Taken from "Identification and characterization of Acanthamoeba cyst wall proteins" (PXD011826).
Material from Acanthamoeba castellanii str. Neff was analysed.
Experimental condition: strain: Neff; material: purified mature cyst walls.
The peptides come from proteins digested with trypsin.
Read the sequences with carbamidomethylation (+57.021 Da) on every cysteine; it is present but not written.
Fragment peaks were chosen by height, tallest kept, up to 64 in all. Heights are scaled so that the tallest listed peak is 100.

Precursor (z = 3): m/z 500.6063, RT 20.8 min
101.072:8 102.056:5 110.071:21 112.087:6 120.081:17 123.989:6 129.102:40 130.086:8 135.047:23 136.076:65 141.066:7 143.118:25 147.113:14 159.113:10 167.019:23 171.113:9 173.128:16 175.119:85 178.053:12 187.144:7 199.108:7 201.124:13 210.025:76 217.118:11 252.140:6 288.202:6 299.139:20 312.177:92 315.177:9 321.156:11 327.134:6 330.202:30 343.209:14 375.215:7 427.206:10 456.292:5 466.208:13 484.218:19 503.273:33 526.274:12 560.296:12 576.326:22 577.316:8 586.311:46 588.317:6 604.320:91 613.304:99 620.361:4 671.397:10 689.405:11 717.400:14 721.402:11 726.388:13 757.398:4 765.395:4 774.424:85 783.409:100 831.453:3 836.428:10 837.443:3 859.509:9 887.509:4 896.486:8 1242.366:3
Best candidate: RFAQTIGISVDHR, probability 0.99
Elemental formula: C65H106N22O19
Calculated monoisotopic mass: 1498.8005 Da
Precursor error: -2.3 ppm
Share of listed intensity explained: 63%
Bond coverage: 10 of 12
Protein: 60S ribosomal protein L13 (ACA1_059460, L8GVI2)
Species: Acanthamoeba castellanii
Annotated peaks:
Imm-Q 101.072
Imm-H 110.071
Imm-R-NH3 112.087
Imm-F 120.081
int. IG-CO 143.118
int. IG 171.113
int. IS-CO 173.128
y1 175.119
int. IS 201.124
b4(2+) 252.140
y2 312.177
b3 375.215
y3 427.206
b4 503.273
y4 526.274
a5 576.326
b5-H2O 586.311
b5 604.320
y5 613.304
a6 689.405
b6 717.400
y6 726.388
b7-NH3 757.398
y7-H2O 765.395
b7 774.424
y7 783.409
a8 859.509
b8 887.509
y8 896.486